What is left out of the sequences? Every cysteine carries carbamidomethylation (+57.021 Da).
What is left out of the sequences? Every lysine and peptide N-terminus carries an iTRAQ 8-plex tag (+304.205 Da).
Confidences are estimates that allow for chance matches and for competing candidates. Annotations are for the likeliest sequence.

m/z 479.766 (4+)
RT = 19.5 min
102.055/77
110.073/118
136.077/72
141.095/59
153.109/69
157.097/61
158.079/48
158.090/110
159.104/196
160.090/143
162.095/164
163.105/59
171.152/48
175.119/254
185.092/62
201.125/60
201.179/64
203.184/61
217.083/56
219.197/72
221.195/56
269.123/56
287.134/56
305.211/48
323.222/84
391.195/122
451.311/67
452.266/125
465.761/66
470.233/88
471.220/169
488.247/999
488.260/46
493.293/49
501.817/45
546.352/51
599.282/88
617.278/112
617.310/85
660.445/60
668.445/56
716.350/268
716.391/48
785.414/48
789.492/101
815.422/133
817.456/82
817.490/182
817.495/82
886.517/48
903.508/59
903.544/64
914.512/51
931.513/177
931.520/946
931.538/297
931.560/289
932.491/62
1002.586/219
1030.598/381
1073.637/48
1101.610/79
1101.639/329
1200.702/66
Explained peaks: 102.055 is E immonium, 157.097 is internal VG, 158.090 is y(1)-NH3, 175.119 is y(1), 185.092 is internal PS, 217.083 is internal SE, 287.134 is y(2)-NH3, 305.211 is intact tag, 391.195 is y(3), 470.233 is y(4)-H2O, 471.220 is y(4)-NH3, 488.247 is y(4), 599.282 is y(5)-H2O, 617.278 is y(5), 716.350 is y(6), 789.492 is a(5), 815.422 is y(7), 817.490 is b(5), 914.512 is b(6)-NH3, 931.520 is b(6), 1030.598 is b(7), 1073.637 is a(8), 1101.639 is b(8), 1200.702 is b(9)
Plausible peptides:
1) RVGAENVAVVEPSER | almost certain, 99%
Modifications: only the fixed ones; Monoisotopic mass: 1915.0430 Da; Matched intensity: 57%; Cleavages seen: 9 of 14; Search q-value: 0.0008; From protein: FAD/NAD(P)-binding domain-containing protein (CBLIF, A0ABI7X8H4); Location: 142-156; Measured neutral mass: 1915.035 Da; Stretches of unproven order: R1-E5, S13-E14

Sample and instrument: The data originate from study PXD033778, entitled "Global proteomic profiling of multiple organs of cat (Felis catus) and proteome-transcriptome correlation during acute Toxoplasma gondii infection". The sample under study is from Felis catus. Recorded for this sample: time: 7 days post-infection. The protein sample was treated with trypsin for digestion. Note that the instrument was TripleTOF 5600.